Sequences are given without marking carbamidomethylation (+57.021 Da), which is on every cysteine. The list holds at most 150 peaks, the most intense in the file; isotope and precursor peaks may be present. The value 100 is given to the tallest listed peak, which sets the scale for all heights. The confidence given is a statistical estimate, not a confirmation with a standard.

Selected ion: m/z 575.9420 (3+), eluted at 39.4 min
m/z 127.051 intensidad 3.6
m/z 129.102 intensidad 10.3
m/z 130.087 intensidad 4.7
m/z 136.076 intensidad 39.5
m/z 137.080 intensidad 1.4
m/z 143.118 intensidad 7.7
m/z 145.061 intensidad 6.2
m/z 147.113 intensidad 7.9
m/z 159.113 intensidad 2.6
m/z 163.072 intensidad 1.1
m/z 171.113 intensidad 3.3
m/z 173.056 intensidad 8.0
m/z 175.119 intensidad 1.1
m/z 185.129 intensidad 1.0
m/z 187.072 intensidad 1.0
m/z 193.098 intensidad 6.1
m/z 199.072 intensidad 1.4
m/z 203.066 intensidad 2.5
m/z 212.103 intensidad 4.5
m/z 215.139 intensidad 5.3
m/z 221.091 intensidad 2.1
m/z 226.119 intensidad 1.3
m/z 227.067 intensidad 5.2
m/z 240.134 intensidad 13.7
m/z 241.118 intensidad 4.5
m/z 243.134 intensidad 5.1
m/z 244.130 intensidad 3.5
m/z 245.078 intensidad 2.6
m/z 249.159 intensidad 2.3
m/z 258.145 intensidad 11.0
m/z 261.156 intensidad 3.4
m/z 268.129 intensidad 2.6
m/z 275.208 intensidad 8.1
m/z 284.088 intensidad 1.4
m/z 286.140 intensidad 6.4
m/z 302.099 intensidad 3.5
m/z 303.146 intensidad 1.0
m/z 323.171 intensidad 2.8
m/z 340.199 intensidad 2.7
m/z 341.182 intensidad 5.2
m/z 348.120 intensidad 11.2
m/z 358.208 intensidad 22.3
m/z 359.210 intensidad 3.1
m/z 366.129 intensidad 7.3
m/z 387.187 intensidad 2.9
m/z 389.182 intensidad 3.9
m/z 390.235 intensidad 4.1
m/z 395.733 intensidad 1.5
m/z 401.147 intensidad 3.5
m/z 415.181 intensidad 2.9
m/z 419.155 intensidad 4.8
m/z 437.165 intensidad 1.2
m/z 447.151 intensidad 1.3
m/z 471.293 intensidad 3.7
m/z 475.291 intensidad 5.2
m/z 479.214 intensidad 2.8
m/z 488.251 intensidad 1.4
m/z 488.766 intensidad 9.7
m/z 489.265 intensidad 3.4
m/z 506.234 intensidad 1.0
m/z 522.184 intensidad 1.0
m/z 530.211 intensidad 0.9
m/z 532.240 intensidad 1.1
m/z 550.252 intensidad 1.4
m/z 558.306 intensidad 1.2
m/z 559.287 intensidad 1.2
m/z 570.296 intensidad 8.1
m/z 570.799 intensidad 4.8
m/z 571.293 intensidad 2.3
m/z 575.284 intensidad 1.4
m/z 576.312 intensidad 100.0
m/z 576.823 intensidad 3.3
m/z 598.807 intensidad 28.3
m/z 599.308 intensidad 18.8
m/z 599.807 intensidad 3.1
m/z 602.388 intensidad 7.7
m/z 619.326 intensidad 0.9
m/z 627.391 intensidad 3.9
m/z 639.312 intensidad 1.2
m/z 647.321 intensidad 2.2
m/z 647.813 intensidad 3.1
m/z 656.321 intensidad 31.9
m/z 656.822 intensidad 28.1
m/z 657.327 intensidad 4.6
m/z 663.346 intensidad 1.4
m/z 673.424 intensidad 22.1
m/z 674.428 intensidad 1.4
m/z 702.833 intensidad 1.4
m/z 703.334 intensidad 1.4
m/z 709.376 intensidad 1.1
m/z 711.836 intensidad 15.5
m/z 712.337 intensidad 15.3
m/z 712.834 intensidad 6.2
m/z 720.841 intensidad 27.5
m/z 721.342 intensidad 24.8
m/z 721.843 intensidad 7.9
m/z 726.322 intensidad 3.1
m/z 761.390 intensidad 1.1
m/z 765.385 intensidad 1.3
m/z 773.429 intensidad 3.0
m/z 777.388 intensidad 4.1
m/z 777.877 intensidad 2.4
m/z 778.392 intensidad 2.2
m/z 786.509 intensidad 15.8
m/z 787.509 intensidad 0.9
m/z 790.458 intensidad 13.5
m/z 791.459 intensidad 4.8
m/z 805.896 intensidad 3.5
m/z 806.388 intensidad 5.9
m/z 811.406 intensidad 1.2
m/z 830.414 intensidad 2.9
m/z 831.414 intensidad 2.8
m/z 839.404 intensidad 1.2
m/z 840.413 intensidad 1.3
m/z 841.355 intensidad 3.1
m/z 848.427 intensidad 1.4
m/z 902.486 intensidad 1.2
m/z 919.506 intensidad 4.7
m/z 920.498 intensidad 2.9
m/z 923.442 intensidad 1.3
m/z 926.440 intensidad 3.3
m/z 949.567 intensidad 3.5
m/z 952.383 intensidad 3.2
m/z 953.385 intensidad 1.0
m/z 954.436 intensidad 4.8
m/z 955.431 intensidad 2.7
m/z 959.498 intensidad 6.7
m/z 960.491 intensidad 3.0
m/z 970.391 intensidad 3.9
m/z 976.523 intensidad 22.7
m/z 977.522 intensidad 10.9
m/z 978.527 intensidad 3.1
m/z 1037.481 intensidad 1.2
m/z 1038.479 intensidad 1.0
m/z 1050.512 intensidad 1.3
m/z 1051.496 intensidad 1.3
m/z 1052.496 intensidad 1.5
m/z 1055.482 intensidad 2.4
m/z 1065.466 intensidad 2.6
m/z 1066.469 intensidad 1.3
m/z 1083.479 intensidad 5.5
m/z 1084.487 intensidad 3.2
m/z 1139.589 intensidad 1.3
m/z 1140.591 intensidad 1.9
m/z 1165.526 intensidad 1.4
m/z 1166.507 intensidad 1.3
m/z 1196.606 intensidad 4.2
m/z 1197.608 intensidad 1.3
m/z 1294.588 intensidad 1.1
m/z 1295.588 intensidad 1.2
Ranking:
- N[Deamidated]GLEDGYGEYRIPNK	0.99
Mods: deamidation on N1
Elemental formula: C75H112N20O27
Monoisotopic mass: 1724.8006 Da
Precursor error: +2.1 ppm
Species: Homo sapiens
Observed mass: 1724.804 Da
Residues whose order the peaks leave open: none
Ions assigned:
ion	m/z
y1-H2O	129.102
y1-NH3	130.087
imm. Y	136.076
imm. Y iso1	137.080
int(GL-CO)	143.118
a2	145.061
y1	147.113
int(GL)	171.113
b2	173.056
int(GE)	187.072
int(GY-CO)	193.098
int(PN)	212.103
int(LE-CO)	215.139
int(GY)	221.091
int(ED-H2O)	227.067
int(LE)	243.134
y2-NH3	244.130
int(ED)	245.078
a3	258.145
y2	261.156
b3-H2O	268.129
int(EDG-H2O)	284.088
b3	286.140
int(EDG)	302.099
y3-H2O	340.199
y3-NH3	341.182
y3	358.208
y3 iso1	359.210
a4	387.187
y6^2	395.733
b4	415.181
y4	471.293
y8^2	488.766
y8^2 iso1	489.265
int(GEYR)	506.234
b5	530.211
y9^2	570.296
y9^2 iso1	570.799
y10^2	598.807
y10^2 iso1	599.308
y10^2 iso2	599.807
y5	627.391
y11-H2O^2	647.321
y11-NH3^2	647.813
y11^2	656.321
y11^2 iso1	656.822
y11^2 iso2	657.327
y12-H2O^2	711.836
y12-H2O^2 iso1	712.337
y12-H2O^2 iso2	712.834
y12^2	720.841
y12^2 iso1	721.342
y12^2 iso2	721.843
y6-NH3	773.429
y13^2	777.388
y6	790.458
y6 iso1	791.459
y14^2	805.896
y7	919.506
y8-NH3	959.498
y8	976.523
y8 iso1	977.522
y8 iso2	978.527
y9	1139.589
y10	1196.606
y10 iso1	1197.608

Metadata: Species: Homo sapiens. Enzyme: trypsin. Fragmented by HCD.